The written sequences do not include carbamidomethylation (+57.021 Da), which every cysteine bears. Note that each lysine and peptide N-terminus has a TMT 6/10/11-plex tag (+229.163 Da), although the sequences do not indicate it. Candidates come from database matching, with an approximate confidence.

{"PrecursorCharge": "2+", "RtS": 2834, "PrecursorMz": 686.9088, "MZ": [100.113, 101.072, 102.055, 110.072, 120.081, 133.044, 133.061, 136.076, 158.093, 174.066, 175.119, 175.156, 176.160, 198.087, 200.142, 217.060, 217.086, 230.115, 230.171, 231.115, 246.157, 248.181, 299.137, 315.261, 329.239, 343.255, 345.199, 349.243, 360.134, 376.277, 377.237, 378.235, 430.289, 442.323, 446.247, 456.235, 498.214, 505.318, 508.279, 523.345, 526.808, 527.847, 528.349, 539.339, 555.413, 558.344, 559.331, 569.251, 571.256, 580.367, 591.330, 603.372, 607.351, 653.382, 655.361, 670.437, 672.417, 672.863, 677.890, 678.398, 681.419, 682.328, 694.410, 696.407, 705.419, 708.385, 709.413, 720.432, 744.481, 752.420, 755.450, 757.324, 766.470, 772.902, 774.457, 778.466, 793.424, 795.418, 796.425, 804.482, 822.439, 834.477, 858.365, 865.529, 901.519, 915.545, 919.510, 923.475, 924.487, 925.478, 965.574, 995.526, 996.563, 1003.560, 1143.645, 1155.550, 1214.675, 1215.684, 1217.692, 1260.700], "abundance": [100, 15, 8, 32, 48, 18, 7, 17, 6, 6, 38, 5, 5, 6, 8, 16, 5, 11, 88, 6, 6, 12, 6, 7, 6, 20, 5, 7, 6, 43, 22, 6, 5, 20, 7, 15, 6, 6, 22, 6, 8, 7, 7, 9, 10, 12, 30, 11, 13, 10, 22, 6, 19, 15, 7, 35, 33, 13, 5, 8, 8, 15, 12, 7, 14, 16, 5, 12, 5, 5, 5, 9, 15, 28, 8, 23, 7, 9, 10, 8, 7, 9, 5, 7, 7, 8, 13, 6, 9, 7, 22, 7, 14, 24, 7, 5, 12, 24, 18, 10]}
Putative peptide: FMVLNYK (99%)
Mods: only the fixed ones; Formula: C60[13C]8H107N11[15N]2O14S; Mass error: +2.9 ppm; Intensity explained: 25%; Bonds covered: 6 of 6; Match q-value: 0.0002; Neutral mass: 1371.803 Da; Order not shown by the fragments: none
Interpreted peaks: immonium F at 120.081 | immonium Y at 136.076 | cleaved tag at 230.171 | a1 at 349.243 | y1 at 376.277 | b1 at 377.237 | b2 at 508.279 | y2 at 539.339 | b3 at 607.351 | y3 at 653.382 | precursor-NH3^2 at 678.398 | b4 at 720.432 | y4 at 766.470 | b5 at 834.477 | y5 at 865.529 | y6 at 996.563
Further peaks fit a co-eluting peptide: DTLITQCAQILACYR (3+, m/z 685.69): y1 at 175.119 | b2 at 446.247 | y3 at 498.214 | b3 at 559.331 | y4 at 569.251 | b4 at 672.417 | y6 at 795.418 | b6 at 901.519 | y7 at 923.475

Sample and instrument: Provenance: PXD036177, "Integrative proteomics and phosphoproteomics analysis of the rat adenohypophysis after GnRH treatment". The material is from Rattus norvegicus. The proteins were cleaved with trypsin. How were the spectra acquired? On Q Exactive HF, using HCD.